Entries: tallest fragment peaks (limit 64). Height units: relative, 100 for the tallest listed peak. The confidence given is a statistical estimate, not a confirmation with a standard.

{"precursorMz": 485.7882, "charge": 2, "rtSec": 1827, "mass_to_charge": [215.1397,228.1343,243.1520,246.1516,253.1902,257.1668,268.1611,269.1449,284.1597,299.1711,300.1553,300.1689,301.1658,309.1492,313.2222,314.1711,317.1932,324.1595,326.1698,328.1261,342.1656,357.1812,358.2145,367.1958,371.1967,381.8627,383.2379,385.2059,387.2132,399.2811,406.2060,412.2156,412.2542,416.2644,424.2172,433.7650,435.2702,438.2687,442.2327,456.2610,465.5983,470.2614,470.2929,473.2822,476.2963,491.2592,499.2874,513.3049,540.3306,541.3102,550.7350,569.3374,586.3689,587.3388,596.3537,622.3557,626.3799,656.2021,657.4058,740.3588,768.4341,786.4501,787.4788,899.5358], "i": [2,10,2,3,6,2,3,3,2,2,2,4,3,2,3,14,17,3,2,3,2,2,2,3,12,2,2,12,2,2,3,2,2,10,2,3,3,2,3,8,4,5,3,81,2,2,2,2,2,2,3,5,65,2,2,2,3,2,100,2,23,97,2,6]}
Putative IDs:
1. ALEALGVAAR (99%)
Modifications: none
Intensity explained: 79%
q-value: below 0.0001
Species: Caulobacter vibrioides
Measured neutral mass: 969.562 Da
Order taken from the database: A9-R10
Interpreted peaks: 228.13 (internal-GVA) | 246.15 (y2+) | 299.17 (internal-GVAA) | 300.17 (y3-NH3+) | 314.17 (b3+) | 317.19 (y3+) | 367.20 (b4-H2O+) | 385.21 (b4+) | 416.26 (y4+) | 456.26 (y5-NH3+) | 473.28 (y5+) | 569.34 (y6-NH3+) | 586.37 (y6+) | 657.41 (y7+) | 768.43 (y8-H2O+) | 786.45 (y8+) | 899.54 (y9+)

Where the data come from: Taxonomy: Caulobacter vibrioides NA1000. The sample: strain: NA1000; material: whole cells. Proteins were subjected to digestion with trypsin. The instrument in this experiment was timsTOF Pro.